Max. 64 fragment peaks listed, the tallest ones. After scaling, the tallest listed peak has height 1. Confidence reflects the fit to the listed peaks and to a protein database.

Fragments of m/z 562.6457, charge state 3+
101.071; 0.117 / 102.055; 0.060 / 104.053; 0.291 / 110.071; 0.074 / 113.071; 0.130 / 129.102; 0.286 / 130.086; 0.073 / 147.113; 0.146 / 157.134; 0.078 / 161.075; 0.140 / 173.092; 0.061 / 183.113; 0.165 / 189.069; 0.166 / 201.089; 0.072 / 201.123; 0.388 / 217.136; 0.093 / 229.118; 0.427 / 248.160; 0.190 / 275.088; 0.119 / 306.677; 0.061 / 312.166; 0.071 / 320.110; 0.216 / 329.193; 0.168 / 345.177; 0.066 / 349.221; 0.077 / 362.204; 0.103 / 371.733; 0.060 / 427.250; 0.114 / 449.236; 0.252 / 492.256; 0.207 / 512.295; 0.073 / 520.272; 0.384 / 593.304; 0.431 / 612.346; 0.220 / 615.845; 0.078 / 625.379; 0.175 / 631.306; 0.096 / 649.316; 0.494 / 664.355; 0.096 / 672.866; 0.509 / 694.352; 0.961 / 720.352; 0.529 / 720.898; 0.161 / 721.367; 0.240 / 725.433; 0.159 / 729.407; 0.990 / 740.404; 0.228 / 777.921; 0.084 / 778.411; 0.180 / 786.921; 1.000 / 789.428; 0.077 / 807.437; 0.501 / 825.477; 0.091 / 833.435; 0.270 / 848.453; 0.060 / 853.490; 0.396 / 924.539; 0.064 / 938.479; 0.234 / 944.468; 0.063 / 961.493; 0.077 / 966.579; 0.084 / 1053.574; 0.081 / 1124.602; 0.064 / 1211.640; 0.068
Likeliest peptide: LDINRIQLAEASNTK
Confidence: 99%
PTMs: none
Molecular formula: C71H124N22O25
Theoretical neutral mass: 1684.9108 Da
Bond coverage: 14 of 14
Species: Akkermansia muciniphila
Residues whose order the peaks leave open: none
Assignments:
101.071; 0.117 "Imm-Q" / 102.055; 0.060 "Imm-E" / 104.053; 0.291 "n/a" / 110.071; 0.074 "n/a" / 113.071; 0.130 "n/a" / 129.102; 0.286 "y1-H2O" / 130.086; 0.073 "y1-NH3" / 147.113; 0.146 "y1" / 157.134; 0.078 "n/a" / 161.075; 0.140 "n/a" / 173.092; 0.061 "y3-NH3++" / 183.113; 0.165 "n/a" / 189.069; 0.166 "n/a" / 201.089; 0.072 "internal AE" / 201.123; 0.388 "a2" / 217.136; 0.093 "n/a" / 229.118; 0.427 "b2" / 248.160; 0.190 "y2" / 275.088; 0.119 "n/a" / 306.677; 0.061 "b5++" / 312.166; 0.071 "n/a" / 320.110; 0.216 "n/a" / 329.193; 0.168 "n/a" / 345.177; 0.066 "y3-NH3" / 349.221; 0.077 "n/a" / 362.204; 0.103 "y3" / 371.733; 0.060 "n/a" / 427.250; 0.114 "b7++" / 449.236; 0.252 "y4" / 492.256; 0.207 "n/a" / 512.295; 0.073 "internal NRIQ" / 520.272; 0.384 "y5" / 593.304; 0.431 "n/a" / 612.346; 0.220 "b5" / 615.845; 0.078 "y11++" / 625.379; 0.175 "n/a" / 631.306; 0.096 "y6-H2O" / 649.316; 0.494 "y6" / 664.355; 0.096 "y12-NH3++" / 672.866; 0.509 "y12++" / 694.352; 0.961 "n/a" / 720.352; 0.529 "y7" / 720.898; 0.161 "y13-NH3++" / 721.367; 0.240 "n/a" / 725.433; 0.159 "b6" / 729.407; 0.990 "y13++" / 740.404; 0.228 "n/a" / 777.921; 0.084 "y14-H2O++" / 778.411; 0.180 "y14-NH3++" / 786.921; 1.000 "y14++" / 789.428; 0.077 "n/a" / 807.437; 0.501 "n/a" / 825.477; 0.091 "n/a" / 833.435; 0.270 "y8" / 848.453; 0.060 "n/a" / 853.490; 0.396 "b7" / 924.539; 0.064 "n/a" / 938.479; 0.234 "n/a" / 944.468; 0.063 "y9-NH3" / 961.493; 0.077 "y9" / 966.579; 0.084 "b8" / 1053.574; 0.081 "n/a" / 1124.602; 0.064 "n/a" / 1211.640; 0.068 "n/a"

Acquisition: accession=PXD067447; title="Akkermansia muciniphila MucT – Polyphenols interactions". The sample analysed here came from Akkermansia muciniphila ATCC BAA-835. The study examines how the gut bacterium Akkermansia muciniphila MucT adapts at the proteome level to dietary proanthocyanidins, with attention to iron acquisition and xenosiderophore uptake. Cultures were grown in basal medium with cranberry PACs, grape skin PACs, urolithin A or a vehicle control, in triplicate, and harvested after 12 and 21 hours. Recorded for this sample: strain: MucT (ATCC BAA-835); material: cells; medium: basal medium; treatment: vehicle control; time: 21 h. Digestion of the proteins employed trypsin. The measurements used Orbitrap Exploris 480 as the mass spectrometer and HCD for fragmentation.